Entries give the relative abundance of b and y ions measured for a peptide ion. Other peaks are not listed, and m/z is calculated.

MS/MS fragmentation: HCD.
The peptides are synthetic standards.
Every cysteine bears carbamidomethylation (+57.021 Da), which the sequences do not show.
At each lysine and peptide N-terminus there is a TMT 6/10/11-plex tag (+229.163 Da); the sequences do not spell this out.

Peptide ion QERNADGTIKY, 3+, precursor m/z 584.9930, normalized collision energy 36
182.08 9 y(1)
322.19 11 b(3)++
358.23 10 b(1)
379.21 6 b(4)++
414.73 6 b(5)++
472.24 100 b(6)++
487.27 17 b(2)
500.75 3 b(7)++
539.34 53 y(2)
551.28 8 b(8)++
607.82 7 b(9)++
633.85 5 y(9)++
643.37 3 b(3)
652.42 21 y(3)
698.38 3 y(10)++
753.47 6 y(4)
810.49 75 y(5)
925.52 10 y(6)
943.48 16 b(6)
996.56 6 y(7)
1000.50 2 b(7)
1101.55 5 b(8)
1110.60 4 y(8)
1214.63 5 b(9)

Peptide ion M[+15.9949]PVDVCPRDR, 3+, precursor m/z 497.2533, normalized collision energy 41
175.12 46 y(1)
272.15 12 y(4)++
290.15 8 y(2)
352.17 12 y(5)++
377.21 17 b(1)
401.70 100 y(6)++
459.22 7 y(7)++
508.75 5 y(8)++
543.30 10 y(4)
557.28 55 y(9)++
688.35 10 b(4)
703.33 4 y(5)
802.40 5 y(6)
917.43 5 y(7)
1113.55 4 y(9)

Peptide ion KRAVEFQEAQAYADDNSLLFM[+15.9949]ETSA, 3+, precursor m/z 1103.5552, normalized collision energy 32
177.09 31 y(2)
278.13 16 y(3)
407.18 10 y(4)
457.32 3 b(4)++
521.84 11 b(5)++
554.21 23 y(5)
587.43 4 b(1)
595.38 6 b(6)++
659.41 19 b(7)++
701.28 18 y(6)
723.93 43 b(8)++
743.53 4 b(2)
759.45 46 b(9)++
814.37 6 y(7)
823.47 100 b(10)++
858.99 80 b(11)++
913.63 3 b(4)
940.53 57 b(12)++
976.04 30 b(13)++
1033.56 52 b(14)++
1042.68 9 b(5)
1091.07 58 b(15)++
1148.09 27 b(16)++
1191.61 52 b(17)++
1248.15 56 b(18)++
1304.69 43 b(19)++
1317.80 3 b(7)
1378.23 9 b(20)++
1446.85 4 b(8)

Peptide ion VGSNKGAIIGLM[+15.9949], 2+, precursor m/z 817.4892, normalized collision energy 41
166.05 17 y(1)
279.14 4 y(2)
329.24 14 b(1)
336.16 1 y(3)
386.26 5 b(2)
473.29 6 b(3)
501.31 19 b(6)++
536.83 100 b(7)++
587.34 6 b(4)
593.37 62 b(8)++
649.91 21 b(9)++
678.42 27 b(10)++
734.97 4 b(11)++
944.59 2 b(5)
1001.61 11 b(6)
1072.65 11 b(7)
1185.74 5 b(8)
1355.84 1 b(10)

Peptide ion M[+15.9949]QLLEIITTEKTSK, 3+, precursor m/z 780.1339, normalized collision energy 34
376.28 100 y(1)
377.21 38 b(1)
461.31 92 y(4)++
463.31 38 y(2)
505.26 23 b(2)
525.83 38 y(5)++
564.36 54 y(3)
576.36 46 y(6)++
618.35 31 b(3)
626.88 85 y(7)++
683.42 69 y(8)++
731.43 31 b(4)
739.96 77 y(9)++
804.48 85 y(10)++
860.47 54 b(5)
861.03 77 y(11)++
888.02 38 b(11)++
917.57 31 y(12)++
921.61 23 y(4)
981.60 54 y(13)++
1050.66 31 y(5)
1086.64 15 b(7)
1252.75 31 y(7)

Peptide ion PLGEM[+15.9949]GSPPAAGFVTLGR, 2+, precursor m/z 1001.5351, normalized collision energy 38
175.12 62 y(1)
232.14 26 y(2)
327.22 13 b(1)
440.31 100 b(2)
446.27 31 y(4)
494.78 2 y(10)++
497.33 60 b(3)
543.31 8 y(11)++
545.34 15 y(5)
626.37 99 b(4)
692.41 6 y(6)
749.43 18 y(7)
773.41 8 b(5)
820.47 15 y(8)
830.43 6 b(6)
891.50 5 y(9)
917.46 33 b(7)
988.56 21 y(10)
1085.61 100 y(11)
1172.64 30 y(12)
1182.60 3 b(10)
1229.66 41 y(13)
1310.66 6 b(12)
1376.70 3 y(14)
1562.76 2 y(16)

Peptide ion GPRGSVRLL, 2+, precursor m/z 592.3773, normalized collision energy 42
132.10 9 y(1)
245.19 13 y(2)
287.19 18 b(1)
299.19 2 b(4)++
342.70 4 b(5)++
392.24 5 b(6)++
400.76 7 y(7)++
401.29 4 y(3)
449.29 100 y(8)++
470.29 65 b(7)++
500.36 4 y(4)
526.83 18 b(8)++
540.35 5 b(3)
587.39 4 y(5)
644.41 15 y(6)
684.40 4 b(5)
783.47 15 b(6)

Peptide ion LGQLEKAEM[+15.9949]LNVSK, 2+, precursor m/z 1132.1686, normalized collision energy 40
343.25 41 b(1)
376.28 88 y(1)
400.28 32 b(2)
463.31 100 y(2)
528.33 87 b(3)
562.38 34 y(3)
599.88 8 b(7)++
641.42 41 b(4)
664.40 23 b(8)++
676.42 33 y(4)
770.46 72 b(5)
789.50 28 y(5)
851.48 5 b(11)++
868.51 8 y(11)++
1127.72 63 b(6)
1198.76 43 b(7)
1327.80 49 b(8)